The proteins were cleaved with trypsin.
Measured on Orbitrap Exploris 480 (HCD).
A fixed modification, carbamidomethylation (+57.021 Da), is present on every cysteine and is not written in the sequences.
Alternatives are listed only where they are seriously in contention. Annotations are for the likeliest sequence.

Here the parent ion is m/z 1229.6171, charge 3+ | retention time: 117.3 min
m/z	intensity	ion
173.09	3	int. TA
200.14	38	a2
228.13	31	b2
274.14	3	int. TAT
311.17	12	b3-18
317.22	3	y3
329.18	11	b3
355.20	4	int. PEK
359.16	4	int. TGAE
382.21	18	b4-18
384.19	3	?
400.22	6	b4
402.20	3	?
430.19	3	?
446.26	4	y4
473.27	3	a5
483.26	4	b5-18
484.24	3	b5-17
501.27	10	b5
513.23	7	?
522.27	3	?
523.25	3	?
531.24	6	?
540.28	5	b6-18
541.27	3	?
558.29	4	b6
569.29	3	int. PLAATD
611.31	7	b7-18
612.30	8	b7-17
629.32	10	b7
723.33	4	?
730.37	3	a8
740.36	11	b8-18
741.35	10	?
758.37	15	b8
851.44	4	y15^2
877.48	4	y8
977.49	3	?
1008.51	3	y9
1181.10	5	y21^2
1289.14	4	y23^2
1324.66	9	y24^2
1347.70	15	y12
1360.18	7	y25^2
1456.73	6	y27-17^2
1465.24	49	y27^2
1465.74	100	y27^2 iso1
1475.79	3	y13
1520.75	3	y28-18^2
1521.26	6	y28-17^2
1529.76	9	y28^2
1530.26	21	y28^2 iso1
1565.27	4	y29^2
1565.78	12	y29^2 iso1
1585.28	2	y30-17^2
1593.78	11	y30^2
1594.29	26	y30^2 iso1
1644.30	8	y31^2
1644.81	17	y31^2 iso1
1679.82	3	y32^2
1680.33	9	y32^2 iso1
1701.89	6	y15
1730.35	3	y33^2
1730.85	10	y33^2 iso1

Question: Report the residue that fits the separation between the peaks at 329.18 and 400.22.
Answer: Difference 71.04, in line with alanine (A) (residue mass 71.04).

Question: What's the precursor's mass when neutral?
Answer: It comes to 3685.829 Da, via (m/z − 1.00728) × 3.

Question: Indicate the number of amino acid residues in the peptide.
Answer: Residues: 35.

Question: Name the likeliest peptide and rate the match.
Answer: NITATGAEPLAATDNLNFGNPEKPEIMGQFVEAVK
Confidence in the match: 0.99

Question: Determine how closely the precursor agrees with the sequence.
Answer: Theory gives m/z 1229.6172; the error is then -0.1 ppm.

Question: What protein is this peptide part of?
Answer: Phosphoribosylformylglycinamidine synthase subunit PurL (purL, Q1MG23, Rhizobium johnstonii), residues 482 to 516 (other genes whose proteins hold it: 1).

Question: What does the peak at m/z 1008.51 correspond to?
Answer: The signal at m/z 1008.51 is annotated y9: the last 9 residues (MGQFVEAVK), charge 1+.